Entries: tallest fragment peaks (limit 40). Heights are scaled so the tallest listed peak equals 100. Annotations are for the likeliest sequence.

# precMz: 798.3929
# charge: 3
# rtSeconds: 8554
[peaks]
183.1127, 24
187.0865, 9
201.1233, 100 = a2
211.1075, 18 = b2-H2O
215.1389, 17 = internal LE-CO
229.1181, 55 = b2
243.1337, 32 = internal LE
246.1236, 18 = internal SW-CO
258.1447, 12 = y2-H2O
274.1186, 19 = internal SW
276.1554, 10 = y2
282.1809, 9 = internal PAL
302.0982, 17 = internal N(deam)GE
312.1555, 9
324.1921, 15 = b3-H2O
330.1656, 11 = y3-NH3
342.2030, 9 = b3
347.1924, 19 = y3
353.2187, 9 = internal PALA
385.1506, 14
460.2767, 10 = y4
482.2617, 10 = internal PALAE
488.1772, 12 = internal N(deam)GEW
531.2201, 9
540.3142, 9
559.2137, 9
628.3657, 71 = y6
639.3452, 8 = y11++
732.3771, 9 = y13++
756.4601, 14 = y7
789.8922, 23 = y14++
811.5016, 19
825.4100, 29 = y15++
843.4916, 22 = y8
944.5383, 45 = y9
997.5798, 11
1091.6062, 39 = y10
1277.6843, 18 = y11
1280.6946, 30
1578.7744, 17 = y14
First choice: EVLESWAN(deam)GEWFTSKPALAEK
Confidence: secure
Modifications: deamidation on N8
Precursor error: -0.8 ppm
Matched intensity: 83%
Neutral mass: 2392.157 Da
Residues the ladder does not order: E1-V2, E4-W6, G9-E10, P16-A17, E20-K21

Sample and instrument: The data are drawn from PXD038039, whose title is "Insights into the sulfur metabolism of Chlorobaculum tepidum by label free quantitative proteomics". The biological material was derived from Chlorobaculum tepidum TLS. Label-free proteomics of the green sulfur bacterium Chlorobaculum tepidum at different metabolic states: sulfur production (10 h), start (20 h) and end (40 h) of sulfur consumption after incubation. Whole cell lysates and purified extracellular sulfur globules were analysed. Recorded for this sample: material: whole cell lysate; time: 20 hours post incubation. Digest: trypsin. Fragmentation method: HCD.